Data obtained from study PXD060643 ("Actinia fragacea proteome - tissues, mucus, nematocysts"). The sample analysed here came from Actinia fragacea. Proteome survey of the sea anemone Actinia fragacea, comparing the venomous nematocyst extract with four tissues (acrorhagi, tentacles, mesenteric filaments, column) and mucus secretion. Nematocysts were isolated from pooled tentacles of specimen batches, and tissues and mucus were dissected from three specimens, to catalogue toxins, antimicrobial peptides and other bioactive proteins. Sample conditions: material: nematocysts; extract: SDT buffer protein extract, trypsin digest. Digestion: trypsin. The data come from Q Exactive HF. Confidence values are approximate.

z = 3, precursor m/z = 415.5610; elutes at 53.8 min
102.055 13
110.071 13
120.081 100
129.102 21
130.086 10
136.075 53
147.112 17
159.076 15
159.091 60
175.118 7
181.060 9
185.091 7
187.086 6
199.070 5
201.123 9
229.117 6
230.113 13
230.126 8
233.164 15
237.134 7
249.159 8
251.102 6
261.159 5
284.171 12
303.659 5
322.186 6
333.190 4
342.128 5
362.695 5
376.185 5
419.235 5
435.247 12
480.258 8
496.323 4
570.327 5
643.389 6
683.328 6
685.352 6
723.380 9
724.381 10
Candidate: FIDPEFLVHK
Confidence in the match: near certain, 99%
Alternatives: none
Modifications: none
Molecular formula: C61H89N13O15
Monoisotopic mass: 1243.6601 Da
Precursor error: +0.9 ppm
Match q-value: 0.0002
Source protein: Glutamate carboxypeptidase 2 (LOC116299245, A0A6P8IDT3)
Neutral mass: 1243.661 Da
Residues the ladder does not order: F1-I2, P4-E5, L7-V8
What each peak is: 102.055 is imm E, 110.071 is imm H, 120.081 is imm F, 129.102 is y1-H2O, 130.086 is y1-NH3, 147.112 is y1, 233.164 is a2, 261.159 is b2, 284.171 is y2, 342.128 is int. DPE, 376.185 is b3, 435.247 is y7++, 496.323 is y4, 643.389 is y5, 723.380 is int. PEFLVH